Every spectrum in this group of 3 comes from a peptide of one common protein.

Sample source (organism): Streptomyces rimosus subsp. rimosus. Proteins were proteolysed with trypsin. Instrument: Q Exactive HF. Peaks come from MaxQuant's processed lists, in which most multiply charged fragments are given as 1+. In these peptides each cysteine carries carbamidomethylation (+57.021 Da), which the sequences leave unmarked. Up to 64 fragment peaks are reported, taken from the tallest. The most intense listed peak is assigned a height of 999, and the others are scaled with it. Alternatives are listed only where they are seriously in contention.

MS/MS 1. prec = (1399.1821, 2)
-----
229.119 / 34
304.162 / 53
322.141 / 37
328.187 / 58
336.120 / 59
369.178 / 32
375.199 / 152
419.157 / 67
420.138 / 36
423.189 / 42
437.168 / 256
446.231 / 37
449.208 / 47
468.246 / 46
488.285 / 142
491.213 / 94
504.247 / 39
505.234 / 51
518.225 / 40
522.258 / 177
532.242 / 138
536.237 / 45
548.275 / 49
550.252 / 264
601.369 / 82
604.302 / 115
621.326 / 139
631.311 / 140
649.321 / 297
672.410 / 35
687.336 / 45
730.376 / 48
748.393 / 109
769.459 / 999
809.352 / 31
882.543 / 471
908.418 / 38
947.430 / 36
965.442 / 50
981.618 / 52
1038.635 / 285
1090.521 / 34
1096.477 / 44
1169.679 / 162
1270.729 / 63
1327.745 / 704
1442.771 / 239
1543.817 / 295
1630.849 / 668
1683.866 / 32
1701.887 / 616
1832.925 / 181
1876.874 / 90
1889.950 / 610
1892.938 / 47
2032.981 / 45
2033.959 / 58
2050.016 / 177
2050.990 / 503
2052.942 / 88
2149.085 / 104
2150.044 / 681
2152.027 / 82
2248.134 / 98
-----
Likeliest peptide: TGYDLVVCGMASTDGTMGVLPALLAER
Certainty: near certain, 99%
Close rivals: n/a
Fragment ions: internal-DL at 229.12 | y2 at 304.16 | b3 at 322.14 | internal-DLV at 328.19 | internal-GYD at 336.12 | y3 at 375.20 | b4-H2O at 419.16 | internal-CGMA at 420.14 | b4 at 437.17 | internal-GYDL at 449.21 | y4 at 488.29 | a5 at 522.26 | b5-H2O at 532.24 | b5 at 550.25 | y5 at 601.37 | a6 at 621.33 | b6-H2O at 631.31 | b6 at 649.32 | y6 at 672.41 | b7-H2O at 730.38 | b7 at 748.39 | y7 at 769.46 | y8 at 882.54 | b8 at 908.42 | b9-H2O at 947.43 | b9 at 965.44 | y9 at 981.62 | y10 at 1038.64 | b10 at 1096.48 | y11 at 1169.68 | y12 at 1270.73 | y13 at 1327.75 | y14 at 1442.77 | y15 at 1543.82 | y16 at 1630.85 | y17-H2O at 1683.87 | y17 at 1701.89 | y18 at 1832.93 | y19 at 1889.95 | y22 at 2248.13

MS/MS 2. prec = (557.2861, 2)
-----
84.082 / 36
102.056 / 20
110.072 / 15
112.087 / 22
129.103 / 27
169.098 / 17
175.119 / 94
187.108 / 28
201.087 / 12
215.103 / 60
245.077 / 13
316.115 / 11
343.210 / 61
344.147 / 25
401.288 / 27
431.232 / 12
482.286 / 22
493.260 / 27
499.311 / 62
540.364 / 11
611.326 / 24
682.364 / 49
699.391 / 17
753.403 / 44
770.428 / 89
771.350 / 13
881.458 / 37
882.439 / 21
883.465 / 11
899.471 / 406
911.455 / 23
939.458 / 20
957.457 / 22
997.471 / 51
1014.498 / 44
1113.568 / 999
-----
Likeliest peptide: VDEAAERPAR
Certainty: near certain, 99%
Close rivals: n/a
Fragment ions: immonium E at 102.06 | immonium R-NH3 at 112.09 | internal-PA at 169.10 | y1 at 175.12 | a2 at 187.11 | internal-EA at 201.09 | b2 at 215.10 | internal-DE at 245.08 | internal-DEA at 316.12 | y3 at 343.21 | b3 at 344.15 | y4-NH3 at 482.29 | y4 at 499.31 | y5-NH3 at 611.33 | y6-NH3 at 682.36 | y6 at 699.39 | y7-NH3 at 753.40 | y7 at 770.43 | y8-H2O at 881.46 | y8-NH3 at 882.44 | y8 at 899.47 | a9 at 911.46 | b9 at 939.46 | y9-NH3 at 997.47 | y9 at 1014.50 | prec at 1113.57

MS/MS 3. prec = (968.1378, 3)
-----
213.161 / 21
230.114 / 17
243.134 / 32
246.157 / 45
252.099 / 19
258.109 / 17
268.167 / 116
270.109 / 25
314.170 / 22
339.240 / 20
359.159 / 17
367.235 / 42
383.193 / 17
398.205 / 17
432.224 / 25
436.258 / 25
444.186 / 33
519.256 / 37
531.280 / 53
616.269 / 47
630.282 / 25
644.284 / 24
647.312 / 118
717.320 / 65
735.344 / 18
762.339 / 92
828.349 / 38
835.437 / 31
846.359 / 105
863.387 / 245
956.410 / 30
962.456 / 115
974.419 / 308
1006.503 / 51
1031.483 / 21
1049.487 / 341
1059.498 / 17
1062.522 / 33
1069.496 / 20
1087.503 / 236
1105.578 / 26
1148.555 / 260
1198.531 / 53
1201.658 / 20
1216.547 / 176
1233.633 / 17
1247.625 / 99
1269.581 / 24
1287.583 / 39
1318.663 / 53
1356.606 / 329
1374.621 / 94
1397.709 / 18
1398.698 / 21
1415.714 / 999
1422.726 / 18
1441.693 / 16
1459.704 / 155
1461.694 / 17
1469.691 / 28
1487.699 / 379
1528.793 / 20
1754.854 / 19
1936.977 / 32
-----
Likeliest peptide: RDGDTATEQLEASLPAVVSVTDQSGEAR
Certainty: near certain, 99%
Close rivals: n/a
Fragment ions: internal-EQ-CO at 230.11 | internal-LE at 243.13 | y2 at 246.16 | internal-EQ at 258.11 | internal-PAV at 268.17 | internal-LEA at 314.17 | b7++ at 359.16 | internal-PAVV at 367.24 | y4 at 432.22 | b4 at 444.19 | y5 at 519.26 | b6 at 616.27 | y6-NH3 at 630.28 | y6 at 647.31 | b7 at 717.32 | b14-H2O++ at 735.34 | y7 at 762.34 | b8-H2O at 828.35 | b8 at 846.36 | y8 at 863.39 | b9-H2O at 956.41 | y9 at 962.46 | b9 at 974.42 | y10-H2O at 1031.48 | y10 at 1049.49 | b21-NH3++ at 1062.52 | b10-H2O at 1069.50 | b10 at 1087.50 | y11 at 1148.56 | b11-H2O at 1198.53 | b11 at 1216.55 | y12 at 1247.63 | b12-H2O at 1269.58 | b12 at 1287.58 | y13 at 1318.66 | b13-H2O at 1356.61 | b13 at 1374.62 | y14-H2O at 1397.71 | y14-NH3 at 1398.70 | y14 at 1415.71 | a14 at 1459.70 | b14-H2O at 1469.69 | b14 at 1487.70 | y15 at 1528.79 | b17 at 1754.85

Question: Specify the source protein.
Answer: Electron transfer flavoprotein subunit beta (etfB, A0ABY3ZAW8).

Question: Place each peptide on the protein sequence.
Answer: TGYDLVVCGMASTDGTMGVLPALLAER (112-138), RDGDTATEQLEASLPAVVSVTDQSGEAR (161-188), VDEAAERPAR (227-236).

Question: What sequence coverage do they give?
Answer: Covered: 65 of 262 residues = 25%.